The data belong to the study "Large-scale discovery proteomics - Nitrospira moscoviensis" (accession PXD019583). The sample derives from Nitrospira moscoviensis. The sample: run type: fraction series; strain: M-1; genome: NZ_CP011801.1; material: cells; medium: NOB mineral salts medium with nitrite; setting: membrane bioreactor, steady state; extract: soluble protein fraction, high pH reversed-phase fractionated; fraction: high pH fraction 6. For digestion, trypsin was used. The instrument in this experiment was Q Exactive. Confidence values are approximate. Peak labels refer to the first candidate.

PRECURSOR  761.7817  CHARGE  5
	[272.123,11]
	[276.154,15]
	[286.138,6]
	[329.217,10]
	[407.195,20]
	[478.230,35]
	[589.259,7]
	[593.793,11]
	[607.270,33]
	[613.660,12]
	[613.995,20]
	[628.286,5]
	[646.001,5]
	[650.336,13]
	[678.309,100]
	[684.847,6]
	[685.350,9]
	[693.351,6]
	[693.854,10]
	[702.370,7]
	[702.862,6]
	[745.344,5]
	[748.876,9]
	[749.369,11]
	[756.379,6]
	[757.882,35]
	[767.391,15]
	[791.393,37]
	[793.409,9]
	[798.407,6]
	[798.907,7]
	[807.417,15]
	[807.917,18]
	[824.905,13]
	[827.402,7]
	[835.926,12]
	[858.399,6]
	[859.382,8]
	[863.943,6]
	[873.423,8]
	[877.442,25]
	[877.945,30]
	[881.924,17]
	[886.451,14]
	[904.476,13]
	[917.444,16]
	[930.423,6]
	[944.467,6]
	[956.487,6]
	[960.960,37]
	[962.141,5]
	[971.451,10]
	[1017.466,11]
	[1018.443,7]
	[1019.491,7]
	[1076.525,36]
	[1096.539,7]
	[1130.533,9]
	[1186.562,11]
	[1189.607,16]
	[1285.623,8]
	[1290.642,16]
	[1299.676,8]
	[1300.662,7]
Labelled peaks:
- y2, 276.154
- y3, 407.195
- y4, 478.230
- y5, 607.270
- y6, 678.309
- y7, 791.393
- y8, 904.476
- y10, 1076.525
- y11, 1189.607
- y14++, 767.391
- y15++, 824.905
- y16++, 881.924
- y17++, 917.444
- y18++, 960.960
- y21++, 1096.539
- b3, 329.217
- b8, 956.487
- b10++, 593.793
- b11, 1299.676
- b11++, 650.336
- b12++, 693.854
- b13++, 757.882
- b14++, 807.417
- b15++, 835.926
- b16++, 886.451
- y5-H2O, 589.259
- b12-H2O++, 684.847
- b13-H2O++, 748.876
- b13-NH3++, 749.369
- b14-H2O++, 798.407
- b14-NH3++, 798.907
- b16-H2O++, 877.442
- b16-NH3++, 877.945
- AEA internal, 272.123
- IGD internal, 286.138
- PC[Carbamidomethyl]QNK internal, 628.286
- b12-H2O++ iso1, 685.350
- b14++ iso1, 807.917
Likeliest peptide: LSKPC[Carbamidomethyl]QNKTEISQVGTISANN[Deamidated]DKTIGDLIAEAMEK (90%); or LSKPC[Carbamidomethyl]QNKTEISQVGTISAN[Deamidated]NDKTIGDLIAEAMEK (5%)
The site of the modification is ambiguous.
Mass error: -5.3 ppm; Explained intensity: 76%; Cleavages seen: 23 of 34; Source protein: Chaperonin GroEL (groEL, A0A0K2G9S5); Order not fixed by the main ion series: L1-K3, P4-K8, T9-E10, D22-T24, G26-D27, E34-K35